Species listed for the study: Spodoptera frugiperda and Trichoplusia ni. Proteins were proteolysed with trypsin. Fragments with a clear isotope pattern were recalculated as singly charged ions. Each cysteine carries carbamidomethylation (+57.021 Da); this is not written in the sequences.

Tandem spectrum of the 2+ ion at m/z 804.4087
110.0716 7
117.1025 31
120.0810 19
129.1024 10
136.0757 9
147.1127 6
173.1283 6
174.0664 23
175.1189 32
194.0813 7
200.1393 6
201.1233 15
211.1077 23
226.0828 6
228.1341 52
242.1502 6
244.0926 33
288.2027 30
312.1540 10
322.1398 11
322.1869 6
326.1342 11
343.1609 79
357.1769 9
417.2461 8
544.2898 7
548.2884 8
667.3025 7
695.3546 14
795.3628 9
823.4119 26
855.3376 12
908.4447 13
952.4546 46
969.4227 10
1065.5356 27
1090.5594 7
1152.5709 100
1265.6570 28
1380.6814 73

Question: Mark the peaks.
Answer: 175.1189 y1+ +R; 288.2027 y2+ +I; 417.2461 y3+ +E; 548.2884 y4+ +M; 695.3546 y5+ +F; 823.4119 y6+ +Q; 952.4546 y7+ +E; 1065.5356 y8+ +I; 1152.5709 y9+ +S; 1265.6570 y10+ +I; 1380.6814 y11+ +D; 228.1341 b2+ +VQ; 343.1609 b3+ +D; 211.1077 b2-NH3+; 326.1342 b3-NH3+; 200.1393 a2+; 173.1283 internal IS-CO; 201.1233 internal IS; 244.0926 internal QD; 357.1769 internal QDI; 120.0810 Imm-F

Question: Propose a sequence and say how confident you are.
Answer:
- VQDISIEQFMEIR, probability 0.99

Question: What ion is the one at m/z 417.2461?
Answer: m/z 417.2461 is y3+: the last 3 residues (EIR), charge 1+.

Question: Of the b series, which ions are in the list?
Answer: b2 and b3.